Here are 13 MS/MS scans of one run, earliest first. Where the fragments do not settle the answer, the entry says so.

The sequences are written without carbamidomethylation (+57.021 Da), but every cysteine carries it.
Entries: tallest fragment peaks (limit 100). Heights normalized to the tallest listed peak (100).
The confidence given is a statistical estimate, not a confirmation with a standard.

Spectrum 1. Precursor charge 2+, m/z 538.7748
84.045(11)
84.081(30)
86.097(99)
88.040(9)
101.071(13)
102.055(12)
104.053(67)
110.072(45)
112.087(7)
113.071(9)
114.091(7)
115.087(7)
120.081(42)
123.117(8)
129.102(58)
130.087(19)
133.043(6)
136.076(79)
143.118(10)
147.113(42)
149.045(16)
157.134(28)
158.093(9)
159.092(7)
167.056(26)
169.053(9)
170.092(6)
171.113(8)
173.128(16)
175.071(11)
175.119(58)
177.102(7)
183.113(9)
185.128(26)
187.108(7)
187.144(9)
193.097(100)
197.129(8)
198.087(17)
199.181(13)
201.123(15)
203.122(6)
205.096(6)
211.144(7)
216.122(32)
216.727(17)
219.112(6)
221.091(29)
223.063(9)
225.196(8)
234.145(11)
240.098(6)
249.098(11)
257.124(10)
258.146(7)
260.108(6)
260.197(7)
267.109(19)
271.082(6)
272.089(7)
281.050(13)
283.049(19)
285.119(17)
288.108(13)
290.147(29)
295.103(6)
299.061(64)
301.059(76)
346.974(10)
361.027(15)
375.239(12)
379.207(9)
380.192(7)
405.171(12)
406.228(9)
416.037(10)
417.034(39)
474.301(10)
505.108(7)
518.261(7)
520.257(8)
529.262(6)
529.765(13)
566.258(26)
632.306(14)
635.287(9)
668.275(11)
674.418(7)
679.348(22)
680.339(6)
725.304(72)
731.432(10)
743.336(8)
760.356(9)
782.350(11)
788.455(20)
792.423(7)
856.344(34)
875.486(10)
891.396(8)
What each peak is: 84.081 imm. K-NH3; 86.097 imm. L/I; 113.071 a1; 129.102 y1-H2O; 130.087 y1-NH3; 133.043 imm. C(cam); 147.113 y1; 170.092 a2; 198.087 b2; 234.145 y2; 257.124 a3; 267.109 b3-H2O; 285.119 b3; 380.192 b4-H2O; 406.228 y4; 529.765 prec-H2O++; 566.258 y5; 679.348 y6; 792.423 y7
Possible peptides: {"(+26)-NGSLICTASK": "70%"}

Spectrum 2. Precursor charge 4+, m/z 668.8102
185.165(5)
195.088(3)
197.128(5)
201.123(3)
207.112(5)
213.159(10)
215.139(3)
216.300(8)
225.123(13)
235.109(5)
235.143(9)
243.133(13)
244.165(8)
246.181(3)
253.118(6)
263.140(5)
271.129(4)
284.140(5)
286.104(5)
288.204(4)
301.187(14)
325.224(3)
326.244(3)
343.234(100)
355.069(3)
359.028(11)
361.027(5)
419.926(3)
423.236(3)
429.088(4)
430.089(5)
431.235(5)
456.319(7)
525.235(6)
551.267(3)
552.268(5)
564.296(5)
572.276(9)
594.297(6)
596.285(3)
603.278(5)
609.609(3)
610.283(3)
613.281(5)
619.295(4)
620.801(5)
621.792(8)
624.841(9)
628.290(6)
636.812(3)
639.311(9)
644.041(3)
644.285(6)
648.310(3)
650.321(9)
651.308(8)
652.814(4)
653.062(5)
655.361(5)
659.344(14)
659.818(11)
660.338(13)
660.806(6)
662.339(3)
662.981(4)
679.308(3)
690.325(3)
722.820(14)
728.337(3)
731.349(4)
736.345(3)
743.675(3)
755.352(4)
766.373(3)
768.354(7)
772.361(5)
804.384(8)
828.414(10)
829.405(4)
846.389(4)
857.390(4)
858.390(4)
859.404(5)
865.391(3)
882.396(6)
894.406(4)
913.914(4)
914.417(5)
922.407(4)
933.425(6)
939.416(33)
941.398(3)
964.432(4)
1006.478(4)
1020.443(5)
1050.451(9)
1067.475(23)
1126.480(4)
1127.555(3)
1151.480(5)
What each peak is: 235.143 a2; 263.140 b2; 431.235 y4; 594.297 y5; 603.278 y21++++; 609.609 y15+++; 613.281 y10-NH3++; 621.792 y10++; 644.041 y22++++; 652.814 prec-CH4SO++++; 653.062 prec-CH4SO++++ isotope; 679.308 y11++; 690.325 y18+++; 722.820 y12++; 731.349 y6; 772.361 y13++; 828.414 y7; 846.389 b8; 858.390 y22+++; 865.391 y14++; 913.914 y15++; 914.417 b16-NH3++; 964.432 y8-NH3; 1006.478 y17++
Possible peptides: {"VYM(ox)GHGGKPWVSDFNH(ox)PHYQAGR": "55%", "VYMGH(ox)GGKPWVSDFNH(ox)PHYQAGR": "15%"}
Localization is not certain.

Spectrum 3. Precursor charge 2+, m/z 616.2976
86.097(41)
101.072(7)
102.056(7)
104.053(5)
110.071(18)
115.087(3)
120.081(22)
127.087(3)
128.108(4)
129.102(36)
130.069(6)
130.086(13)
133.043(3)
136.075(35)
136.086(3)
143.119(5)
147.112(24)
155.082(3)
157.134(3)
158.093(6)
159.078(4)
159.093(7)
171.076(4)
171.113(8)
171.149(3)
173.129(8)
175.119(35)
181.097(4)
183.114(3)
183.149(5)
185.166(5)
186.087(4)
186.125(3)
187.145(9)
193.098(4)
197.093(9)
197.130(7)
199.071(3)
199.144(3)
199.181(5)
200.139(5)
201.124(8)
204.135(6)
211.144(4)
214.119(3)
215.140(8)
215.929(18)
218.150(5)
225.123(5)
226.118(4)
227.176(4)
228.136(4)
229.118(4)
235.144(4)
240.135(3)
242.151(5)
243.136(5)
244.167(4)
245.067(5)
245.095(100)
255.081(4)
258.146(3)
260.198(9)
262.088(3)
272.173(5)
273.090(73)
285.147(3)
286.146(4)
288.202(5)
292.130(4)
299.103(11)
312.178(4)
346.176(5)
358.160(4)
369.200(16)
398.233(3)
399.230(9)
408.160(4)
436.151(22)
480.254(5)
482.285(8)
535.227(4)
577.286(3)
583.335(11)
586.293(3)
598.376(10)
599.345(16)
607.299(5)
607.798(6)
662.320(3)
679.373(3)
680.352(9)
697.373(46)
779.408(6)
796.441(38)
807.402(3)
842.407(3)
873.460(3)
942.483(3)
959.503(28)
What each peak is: 86.097 imm. L/I; 104.053 imm. M; 110.071 imm. H; 136.075 imm. Y; 143.119 int(IG-CO); 158.093 y1-NH3; 171.113 int(IG); 175.119 y1; 186.125 int(VN-CO); 187.145 int(TI-CO); 197.130 int(TI-H2O); 214.119 int(VN); 215.140 int(TI); 245.095 a2; 255.081 b2-H2O; 273.090 b2; 312.178 y2; 369.200 y3; 408.160 a3; 436.151 b3; 480.254 y8++; 482.285 y4; 535.227 b4; 583.335 y5; 607.299 prec-H2O++; 607.798 prec-H2O++ isotope; 679.373 y6-H2O; 680.352 y6-NH3; 697.373 y6; 779.408 y7-NH3; 796.441 y7; 942.483 y8-NH3; 959.503 y8
Possible peptides: {"(+26)-DMYVNTIGHR": "80%"}

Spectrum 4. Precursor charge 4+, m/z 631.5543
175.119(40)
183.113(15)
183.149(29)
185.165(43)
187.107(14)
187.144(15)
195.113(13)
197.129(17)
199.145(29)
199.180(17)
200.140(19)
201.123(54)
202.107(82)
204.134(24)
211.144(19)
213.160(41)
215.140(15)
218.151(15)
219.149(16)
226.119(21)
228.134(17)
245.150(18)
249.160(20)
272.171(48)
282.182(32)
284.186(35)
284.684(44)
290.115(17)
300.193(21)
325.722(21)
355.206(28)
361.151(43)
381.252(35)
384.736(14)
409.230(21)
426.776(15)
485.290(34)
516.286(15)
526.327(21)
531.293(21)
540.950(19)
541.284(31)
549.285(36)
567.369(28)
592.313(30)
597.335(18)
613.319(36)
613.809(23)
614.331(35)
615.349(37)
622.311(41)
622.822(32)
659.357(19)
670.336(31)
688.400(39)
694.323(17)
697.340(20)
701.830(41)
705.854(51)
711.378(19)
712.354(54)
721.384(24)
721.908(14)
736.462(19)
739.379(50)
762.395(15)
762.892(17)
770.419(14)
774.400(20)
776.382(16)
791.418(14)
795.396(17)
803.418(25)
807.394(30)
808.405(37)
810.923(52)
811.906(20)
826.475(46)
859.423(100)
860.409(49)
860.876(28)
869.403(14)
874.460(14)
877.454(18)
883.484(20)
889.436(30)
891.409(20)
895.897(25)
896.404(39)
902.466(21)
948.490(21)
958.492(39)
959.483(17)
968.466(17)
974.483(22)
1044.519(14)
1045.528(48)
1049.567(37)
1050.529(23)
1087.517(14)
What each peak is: nothing assigned
Possible peptides: no peptide assigned

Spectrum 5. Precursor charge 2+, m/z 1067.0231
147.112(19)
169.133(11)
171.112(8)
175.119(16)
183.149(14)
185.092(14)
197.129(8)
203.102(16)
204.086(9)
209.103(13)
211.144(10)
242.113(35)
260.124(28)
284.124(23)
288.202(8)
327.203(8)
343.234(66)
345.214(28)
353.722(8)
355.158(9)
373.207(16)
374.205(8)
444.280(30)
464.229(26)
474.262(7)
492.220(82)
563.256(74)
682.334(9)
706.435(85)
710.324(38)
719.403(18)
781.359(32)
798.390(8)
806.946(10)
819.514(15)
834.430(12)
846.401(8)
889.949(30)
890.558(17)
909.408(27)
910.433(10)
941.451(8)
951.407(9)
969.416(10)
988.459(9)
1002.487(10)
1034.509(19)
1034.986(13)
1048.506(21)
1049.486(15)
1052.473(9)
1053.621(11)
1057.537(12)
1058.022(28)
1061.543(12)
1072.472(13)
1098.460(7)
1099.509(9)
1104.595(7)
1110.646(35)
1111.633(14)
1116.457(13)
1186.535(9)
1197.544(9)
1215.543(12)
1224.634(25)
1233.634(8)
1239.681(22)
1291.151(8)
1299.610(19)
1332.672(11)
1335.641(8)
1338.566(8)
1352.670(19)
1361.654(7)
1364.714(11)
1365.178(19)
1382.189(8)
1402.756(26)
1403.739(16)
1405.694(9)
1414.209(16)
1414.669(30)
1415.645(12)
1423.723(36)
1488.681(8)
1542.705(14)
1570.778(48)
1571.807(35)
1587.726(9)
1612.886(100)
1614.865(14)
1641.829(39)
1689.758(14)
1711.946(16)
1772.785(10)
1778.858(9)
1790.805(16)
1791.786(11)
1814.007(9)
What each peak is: 147.112 y1; 169.133 int(PV-CO); 185.092 a2; 197.129 int(PV); 209.103 int(AH); 284.124 b3; 343.234 y3; 355.158 b4; 444.280 y4; 492.220 b5; 563.256 b6; 710.324 b7; 719.403 y6; 781.359 b8; 834.430 y7; 889.949 y15++; 909.408 b9; 1058.022 prec-H2O++; 1061.543 y9; 1072.472 b10; 1186.535 b11; 1224.634 y10; 1299.610 b12; 1335.641 y11-NH3; 1352.670 y11; 1405.694 y12-H2O; 1423.723 y12; 1542.705 b14; 1570.778 y13; 1641.829 y14; 1689.758 b15; 1772.785 b16-H2O; 1778.858 y15; 1790.805 b16
Possible peptides: {"(+26)-EGAAHAFAQYNLDQFTPVK": "80%"}

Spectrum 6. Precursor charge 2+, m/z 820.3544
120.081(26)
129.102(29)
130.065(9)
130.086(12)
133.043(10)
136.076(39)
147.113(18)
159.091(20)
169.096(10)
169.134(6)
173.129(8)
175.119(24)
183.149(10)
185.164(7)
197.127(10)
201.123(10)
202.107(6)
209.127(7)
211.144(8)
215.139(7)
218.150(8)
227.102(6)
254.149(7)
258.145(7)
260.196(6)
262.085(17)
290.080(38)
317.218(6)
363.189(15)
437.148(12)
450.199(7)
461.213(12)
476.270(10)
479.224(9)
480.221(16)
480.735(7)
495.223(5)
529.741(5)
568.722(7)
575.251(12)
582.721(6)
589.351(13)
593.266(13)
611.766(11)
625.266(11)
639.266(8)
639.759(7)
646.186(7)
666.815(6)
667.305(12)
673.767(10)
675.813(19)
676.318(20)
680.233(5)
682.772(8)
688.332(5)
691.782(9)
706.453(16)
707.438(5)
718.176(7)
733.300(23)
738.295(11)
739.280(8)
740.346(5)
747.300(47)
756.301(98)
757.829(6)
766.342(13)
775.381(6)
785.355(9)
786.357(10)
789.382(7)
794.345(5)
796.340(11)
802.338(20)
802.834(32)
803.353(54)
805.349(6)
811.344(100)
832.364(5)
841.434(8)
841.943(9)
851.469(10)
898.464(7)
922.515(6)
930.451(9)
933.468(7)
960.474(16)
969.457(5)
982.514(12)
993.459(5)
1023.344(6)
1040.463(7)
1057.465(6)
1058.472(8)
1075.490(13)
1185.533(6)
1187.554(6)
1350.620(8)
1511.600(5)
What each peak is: 120.081 imm. F; 129.102 y1-H2O; 130.086 y1-NH3; 133.043 a1; 136.076 imm. Y; 147.113 y1; 258.145 y2-H2O; 262.085 a2; 290.080 b2; 363.189 y3; 437.148 b3; 476.270 y4; 529.741 y9-NH3++; 589.351 y5; 593.266 y10-H2O++; 666.815 y11-H2O++; 667.305 y11-NH3++; 675.813 y11++; 676.318 y11++ isotope; 718.176 b5; 740.346 y12++; 811.344 prec-H2O++; 922.515 y8; 1058.472 y9-NH3; 1075.490 y9; 1185.533 y10-H2O; 1350.620 y11
Possible peptides: {"CEFQDAYVLLSEK with a calcium ion in place of two protons (+37.947 Da) (unlocalised)": "90%"}
Source protein: 60 kDa heat shock protein, mitochondrial (Hspd1, P63038)
Position in protein: 237-249
Protein's organism: Mus musculus

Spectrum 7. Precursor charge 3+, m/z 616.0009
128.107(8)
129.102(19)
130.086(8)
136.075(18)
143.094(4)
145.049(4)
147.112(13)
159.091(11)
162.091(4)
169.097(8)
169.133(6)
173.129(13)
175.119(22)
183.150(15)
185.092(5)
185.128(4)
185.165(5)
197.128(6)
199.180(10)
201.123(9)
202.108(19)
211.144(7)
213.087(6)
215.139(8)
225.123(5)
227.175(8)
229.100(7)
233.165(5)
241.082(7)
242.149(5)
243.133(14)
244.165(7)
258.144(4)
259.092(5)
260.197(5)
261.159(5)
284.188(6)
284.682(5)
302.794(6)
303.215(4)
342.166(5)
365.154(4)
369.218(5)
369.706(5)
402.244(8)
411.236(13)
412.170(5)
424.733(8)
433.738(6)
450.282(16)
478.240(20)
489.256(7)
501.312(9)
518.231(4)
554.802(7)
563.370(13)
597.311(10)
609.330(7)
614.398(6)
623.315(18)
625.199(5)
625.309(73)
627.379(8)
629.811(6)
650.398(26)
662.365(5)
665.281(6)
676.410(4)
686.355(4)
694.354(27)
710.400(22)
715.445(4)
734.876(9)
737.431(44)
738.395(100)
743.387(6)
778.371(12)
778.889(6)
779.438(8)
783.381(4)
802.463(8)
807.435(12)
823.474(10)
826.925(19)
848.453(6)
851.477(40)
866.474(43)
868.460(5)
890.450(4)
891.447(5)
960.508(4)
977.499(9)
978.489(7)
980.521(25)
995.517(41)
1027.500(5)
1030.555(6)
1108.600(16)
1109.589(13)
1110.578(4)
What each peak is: 129.102 y1-H2O; 130.086 y1-NH3; 147.112 y1; 173.129 int(SI-CO); 199.180 int(LL-CO); 201.123 int(SI); 215.139 int(LE-CO); 225.123 int(LE-H2O); 227.175 int(LL); 233.165 int(LF-CO); 241.082 int(EE-H2O); 243.133 int(LE); 259.092 int(EE); 261.159 int(LF); 303.215 y2; 365.154 b3; 369.218 y6++; 424.733 y7-H2O++; 433.738 y7++; 450.282 y3; 478.240 b4; 489.256 y8-H2O++; 554.802 y9++; 563.370 y4; 597.311 a5; 625.309 b5; 650.398 y5; 710.400 a6; 737.431 y6; 738.395 b6; 848.453 y7-H2O; 851.477 b7; 866.474 y7; 977.499 y8-H2O; 978.489 y8-NH3; 980.521 b8; 995.517 y8; 1108.600 y9
Possible peptides: {"RGELFLLEESSIFRK + a sodium ion in place of a proton (+21.982 Da) (site open)": "90%"}
Source protein: Rho guanine nucleotide exchange factor 16 (Arhgef16, Q3U5C8)
Position in protein: 509-523
Protein's organism: Mus musculus

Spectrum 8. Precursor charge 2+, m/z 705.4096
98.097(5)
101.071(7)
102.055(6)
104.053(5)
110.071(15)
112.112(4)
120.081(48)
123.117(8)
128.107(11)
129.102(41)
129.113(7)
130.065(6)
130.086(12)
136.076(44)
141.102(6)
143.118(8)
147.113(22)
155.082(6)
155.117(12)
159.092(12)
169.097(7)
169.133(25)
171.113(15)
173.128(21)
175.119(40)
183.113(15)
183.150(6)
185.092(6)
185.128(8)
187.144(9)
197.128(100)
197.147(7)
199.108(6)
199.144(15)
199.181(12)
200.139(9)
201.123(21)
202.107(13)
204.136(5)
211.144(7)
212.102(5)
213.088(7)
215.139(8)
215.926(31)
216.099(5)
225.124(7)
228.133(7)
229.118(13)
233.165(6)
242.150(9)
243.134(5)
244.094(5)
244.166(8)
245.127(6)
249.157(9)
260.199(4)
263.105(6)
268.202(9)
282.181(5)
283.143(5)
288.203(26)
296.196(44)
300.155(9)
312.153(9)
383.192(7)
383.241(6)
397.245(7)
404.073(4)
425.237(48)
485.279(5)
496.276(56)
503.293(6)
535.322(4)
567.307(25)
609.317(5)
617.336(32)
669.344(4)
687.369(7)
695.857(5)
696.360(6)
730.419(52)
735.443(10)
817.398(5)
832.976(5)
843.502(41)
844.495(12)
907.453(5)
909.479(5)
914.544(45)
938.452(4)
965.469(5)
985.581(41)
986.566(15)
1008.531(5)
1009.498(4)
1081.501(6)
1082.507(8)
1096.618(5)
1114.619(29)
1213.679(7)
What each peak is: 102.055 imm. E; 112.112 a1; 129.113 imm. R; 169.133 a2; 175.119 y1; 185.128 int(AL); 197.128 b2; 200.139 int(IN-CO); 201.123 int(VE-CO); 216.099 int(NT); 228.133 int(IN); 229.118 int(VE); 268.202 a3; 288.203 y2; 296.196 b3; 300.155 int(VEA); 397.245 a4; 425.237 b4; 485.279 y4-H2O; 496.276 b5; 503.293 y4; 567.307 b6; 617.336 y5; 730.419 y6; 843.502 y7; 914.544 y8; 985.581 y9; 1096.618 y10-H2O; 1114.619 y10; 1213.679 y11
Possible peptides: {"(+26)-LGVEAALINTNLR": "90%"}
Calculated mass: 1408.8038 Da
Bond coverage: 10 of 12
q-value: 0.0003
Source protein: Long-chain fatty acid transport protein 4 (Slc27a4, Q91VE0)
Position in protein: 149-161
Protein's organism: Mus musculus

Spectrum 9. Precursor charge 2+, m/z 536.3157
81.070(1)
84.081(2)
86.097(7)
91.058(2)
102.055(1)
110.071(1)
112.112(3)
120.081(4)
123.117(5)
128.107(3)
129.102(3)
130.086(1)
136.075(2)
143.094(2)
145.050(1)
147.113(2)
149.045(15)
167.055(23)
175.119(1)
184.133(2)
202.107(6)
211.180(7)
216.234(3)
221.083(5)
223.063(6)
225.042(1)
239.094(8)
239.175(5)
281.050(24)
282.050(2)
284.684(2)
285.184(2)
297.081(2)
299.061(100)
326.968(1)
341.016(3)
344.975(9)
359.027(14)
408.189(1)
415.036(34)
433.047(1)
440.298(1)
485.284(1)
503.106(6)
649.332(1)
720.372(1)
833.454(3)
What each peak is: 84.081 imm. K-NH3; 86.097 imm. L/I; 129.102 y1-H2O; 130.086 y1-NH3; 147.113 y1; 211.180 a2; 239.175 b2; 408.189 y3; 649.332 y6; 720.372 y7; 833.454 y8
Possible peptides: {"(+26)-VLLAAAVCTK": "40%"}

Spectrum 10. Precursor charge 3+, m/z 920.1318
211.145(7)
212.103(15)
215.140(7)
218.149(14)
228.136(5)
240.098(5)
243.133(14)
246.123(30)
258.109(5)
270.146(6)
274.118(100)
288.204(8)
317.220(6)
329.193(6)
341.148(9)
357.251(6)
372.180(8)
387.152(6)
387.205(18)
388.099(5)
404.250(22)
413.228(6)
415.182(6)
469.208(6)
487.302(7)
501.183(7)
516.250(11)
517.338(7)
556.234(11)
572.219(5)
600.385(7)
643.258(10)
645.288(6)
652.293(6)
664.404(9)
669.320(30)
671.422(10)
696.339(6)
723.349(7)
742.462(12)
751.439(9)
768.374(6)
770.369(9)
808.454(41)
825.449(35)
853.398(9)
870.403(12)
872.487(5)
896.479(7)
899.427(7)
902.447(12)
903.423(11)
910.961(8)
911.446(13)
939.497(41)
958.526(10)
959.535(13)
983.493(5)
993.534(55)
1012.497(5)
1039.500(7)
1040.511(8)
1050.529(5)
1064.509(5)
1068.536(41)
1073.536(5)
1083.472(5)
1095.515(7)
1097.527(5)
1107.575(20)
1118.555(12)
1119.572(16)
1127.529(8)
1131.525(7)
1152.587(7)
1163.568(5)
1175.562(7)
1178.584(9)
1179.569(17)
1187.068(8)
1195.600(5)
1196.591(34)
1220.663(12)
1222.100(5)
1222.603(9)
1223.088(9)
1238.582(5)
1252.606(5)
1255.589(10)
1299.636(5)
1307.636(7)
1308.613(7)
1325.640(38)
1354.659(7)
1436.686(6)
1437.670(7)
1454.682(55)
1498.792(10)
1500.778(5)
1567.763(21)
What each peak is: 357.251 y3; 413.228 y7++; 556.234 b5; 652.293 b6-NH3; 669.320 b6; 825.449 y7; 853.398 b8; 896.479 y8; 993.534 y9; 1064.509 b10; 1107.575 y10; 1163.568 b11; 1220.663 y11
Possible peptides: {"DPSQQLPSPNVNNFLNPAPQENPLK": "90%"}
Molecular formula: C121H188N34O40
Calculated mass: 2757.3722 Da
Bond coverage: 11 of 24
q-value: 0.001
Source protein: Interferon regulatory factor 3 (Irf3, P70671)
Position in protein: 164-188
Protein's organism: Mus musculus

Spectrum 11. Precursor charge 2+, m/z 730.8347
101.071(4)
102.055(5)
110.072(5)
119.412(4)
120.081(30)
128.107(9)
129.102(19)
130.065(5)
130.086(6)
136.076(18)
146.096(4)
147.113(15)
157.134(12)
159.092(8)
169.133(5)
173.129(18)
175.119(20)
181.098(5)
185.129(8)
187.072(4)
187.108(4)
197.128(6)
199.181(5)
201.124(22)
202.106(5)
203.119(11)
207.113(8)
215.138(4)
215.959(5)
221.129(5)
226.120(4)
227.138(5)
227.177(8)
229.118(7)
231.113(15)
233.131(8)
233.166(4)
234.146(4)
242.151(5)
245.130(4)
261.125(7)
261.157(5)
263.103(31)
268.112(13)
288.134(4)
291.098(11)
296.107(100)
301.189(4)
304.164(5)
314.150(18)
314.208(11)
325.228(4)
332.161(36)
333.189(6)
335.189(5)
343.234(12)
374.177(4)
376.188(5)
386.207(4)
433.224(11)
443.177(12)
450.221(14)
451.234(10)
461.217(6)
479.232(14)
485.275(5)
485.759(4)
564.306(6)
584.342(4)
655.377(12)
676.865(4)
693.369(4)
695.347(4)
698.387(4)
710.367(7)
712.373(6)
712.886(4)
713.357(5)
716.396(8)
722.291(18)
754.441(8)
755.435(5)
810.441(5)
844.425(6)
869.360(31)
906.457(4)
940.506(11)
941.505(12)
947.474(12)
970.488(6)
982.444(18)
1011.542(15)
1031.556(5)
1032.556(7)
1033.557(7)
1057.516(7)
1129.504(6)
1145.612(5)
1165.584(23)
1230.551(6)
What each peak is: 120.081 imm. F; 146.096 a1; 175.119 y1; 203.119 a2; 231.113 b2; 304.164 a3; 314.150 b3-H2O; 332.161 b3; 333.189 y3; 451.234 a4; 461.217 b4-H2O; 479.232 b4; 722.291 y6; 869.360 y7; 982.444 y8; 1129.504 y9; 1230.551 y10
Possible peptides: {"(+26)-FGTFLFNCDSAR": "85%"}
Calculated mass: 1459.6554 Da
Bond coverage: 7 of 11
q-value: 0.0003
Source protein: Myotubularin (Mtm1, Q9Z2C5)
Position in protein: 475-486
Protein's organism: Mus musculus

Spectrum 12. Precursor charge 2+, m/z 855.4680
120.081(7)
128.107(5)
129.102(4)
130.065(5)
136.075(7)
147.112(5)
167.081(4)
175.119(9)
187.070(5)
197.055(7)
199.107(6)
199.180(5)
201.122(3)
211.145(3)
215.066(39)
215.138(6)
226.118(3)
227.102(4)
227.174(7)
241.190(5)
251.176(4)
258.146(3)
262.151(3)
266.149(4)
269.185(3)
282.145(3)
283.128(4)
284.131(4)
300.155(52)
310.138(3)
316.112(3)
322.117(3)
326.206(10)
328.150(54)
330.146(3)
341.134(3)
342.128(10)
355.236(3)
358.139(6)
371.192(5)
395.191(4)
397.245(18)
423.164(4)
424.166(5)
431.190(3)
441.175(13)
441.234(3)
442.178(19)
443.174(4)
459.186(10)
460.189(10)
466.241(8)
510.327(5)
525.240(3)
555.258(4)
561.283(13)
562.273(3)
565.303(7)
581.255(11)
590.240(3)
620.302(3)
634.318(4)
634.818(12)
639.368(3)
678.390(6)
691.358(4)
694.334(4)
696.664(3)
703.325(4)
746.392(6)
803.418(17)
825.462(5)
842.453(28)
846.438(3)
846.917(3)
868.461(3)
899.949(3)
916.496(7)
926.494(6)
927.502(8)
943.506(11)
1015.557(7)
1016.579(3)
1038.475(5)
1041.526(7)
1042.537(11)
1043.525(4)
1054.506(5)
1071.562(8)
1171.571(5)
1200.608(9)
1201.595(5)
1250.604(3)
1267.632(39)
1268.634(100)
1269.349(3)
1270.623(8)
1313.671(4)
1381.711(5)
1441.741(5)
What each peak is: 128.107 a1; 175.119 y1; 241.190 a2; 251.176 b2-H2O; 262.151 y2; 269.185 b2; 326.206 b3; 397.245 b4; 510.327 b5; 561.283 y5; 639.368 b6; 842.453 y8; 943.506 y9; 1071.562 y10; 1200.608 y11; 1313.671 y12; 1441.741 y14
Possible peptides: {"(ac)-LLGALEQTPLAPMASR": "85%"}
Molecular formula: C75H128N20O23S
Calculated mass: 1708.9182 Da
Bond coverage: 10 of 15
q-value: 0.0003
Source protein: Myosin XVB (Myo15b, I7HPW8)
Position in protein: 1615-1630
Protein's organism: Mus musculus

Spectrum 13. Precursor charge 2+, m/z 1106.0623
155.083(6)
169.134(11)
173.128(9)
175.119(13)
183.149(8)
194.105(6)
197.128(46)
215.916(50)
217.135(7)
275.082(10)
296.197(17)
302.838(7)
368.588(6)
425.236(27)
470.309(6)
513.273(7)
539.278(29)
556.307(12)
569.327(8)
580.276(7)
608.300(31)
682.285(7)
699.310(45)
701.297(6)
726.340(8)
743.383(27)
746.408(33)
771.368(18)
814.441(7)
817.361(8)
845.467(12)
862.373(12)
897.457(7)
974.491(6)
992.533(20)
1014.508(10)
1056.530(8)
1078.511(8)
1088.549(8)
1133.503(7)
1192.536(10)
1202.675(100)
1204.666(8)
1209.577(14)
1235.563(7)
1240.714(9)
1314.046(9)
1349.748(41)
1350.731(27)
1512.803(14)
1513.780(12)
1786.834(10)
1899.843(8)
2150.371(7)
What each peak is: 169.134 a2; 197.128 b2; 275.082 int(NC); 296.197 b3; 425.236 b4; 539.278 b5; 682.285 b6-NH3; 699.310 b6; 746.408 y7; 845.467 y8; 862.373 b7; 992.533 y9; 1202.675 y11; 1349.748 y12; 1512.803 y13
Possible peptides: {"(+26)-LGVENCYFPIFVSQAALEK": "90%"}
Calculated mass: 2210.1082 Da
Bond coverage: 10 of 18
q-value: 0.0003
Source protein: Bifunctional glutamate/proline--tRNA ligase (Eprs1, Q8CGC7)
Position in protein: 1071-1089
Protein's organism: Mus musculus

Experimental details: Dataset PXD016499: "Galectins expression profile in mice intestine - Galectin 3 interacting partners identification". Organism of origin: Mus musculus. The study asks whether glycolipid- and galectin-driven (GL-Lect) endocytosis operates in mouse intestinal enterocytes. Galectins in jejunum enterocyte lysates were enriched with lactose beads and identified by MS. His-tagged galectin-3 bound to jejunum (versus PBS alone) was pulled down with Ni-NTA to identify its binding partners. Proteolysis: trypsin. Spectra were acquired by HCD fragmentation.